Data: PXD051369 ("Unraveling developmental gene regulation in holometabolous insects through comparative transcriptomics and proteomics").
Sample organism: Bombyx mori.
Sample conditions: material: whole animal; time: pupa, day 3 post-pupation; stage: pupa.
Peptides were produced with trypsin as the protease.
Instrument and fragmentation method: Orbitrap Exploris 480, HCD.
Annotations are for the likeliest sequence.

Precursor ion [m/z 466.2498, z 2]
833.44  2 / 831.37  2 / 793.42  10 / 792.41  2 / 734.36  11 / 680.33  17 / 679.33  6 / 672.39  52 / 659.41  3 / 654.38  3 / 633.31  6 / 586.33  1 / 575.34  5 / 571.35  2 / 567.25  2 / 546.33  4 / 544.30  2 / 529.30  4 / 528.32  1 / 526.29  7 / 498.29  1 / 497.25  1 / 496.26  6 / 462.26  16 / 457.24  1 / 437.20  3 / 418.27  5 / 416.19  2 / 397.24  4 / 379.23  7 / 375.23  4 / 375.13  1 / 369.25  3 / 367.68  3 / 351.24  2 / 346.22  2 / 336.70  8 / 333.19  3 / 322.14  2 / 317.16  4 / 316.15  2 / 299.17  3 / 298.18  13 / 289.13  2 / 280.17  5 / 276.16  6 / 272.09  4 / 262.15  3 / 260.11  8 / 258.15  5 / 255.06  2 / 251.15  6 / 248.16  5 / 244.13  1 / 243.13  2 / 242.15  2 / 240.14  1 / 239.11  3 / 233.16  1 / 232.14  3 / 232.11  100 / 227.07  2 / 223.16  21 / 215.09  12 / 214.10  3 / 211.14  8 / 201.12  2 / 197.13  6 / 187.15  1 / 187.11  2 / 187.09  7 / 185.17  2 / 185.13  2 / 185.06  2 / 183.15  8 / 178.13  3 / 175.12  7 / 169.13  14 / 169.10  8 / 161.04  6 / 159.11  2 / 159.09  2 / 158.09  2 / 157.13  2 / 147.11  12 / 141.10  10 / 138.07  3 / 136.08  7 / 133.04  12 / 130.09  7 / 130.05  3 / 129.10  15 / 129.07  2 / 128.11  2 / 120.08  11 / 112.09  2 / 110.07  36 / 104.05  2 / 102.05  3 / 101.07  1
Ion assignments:
* 147.11 = y1
* 276.16 = y2
* 375.23 = y3
* 462.26 = y4
* 575.34 = y5
* 672.39 = y6
* 336.70 = y6++
* 260.11 = b2
* 129.10 = y1-H2O
* 130.09 = y1-NH3
* 258.15 = y2-H2O
* 654.38 = y6-H2O
* 133.04 = a1
* 232.11 = a2
* 457.24 = parent-H2O++
* 280.17 = internal-PLS-H2O
* 298.18 = internal-PLS
* 316.15 = internal-SVE
* 397.24 = internal-VPLS
* 526.29 = internal-PLSVE
* 102.05 = immonium E
Matches:
  C(+57.02)VPLSVEK 0.99
Modified residues: carbamidomethylation on C1
Mass error: +0.6 ppm
Share of listed intensity explained: 44%
Cleavages seen: 6 of 7
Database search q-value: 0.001
Residues whose order the peaks leave open: C1-V2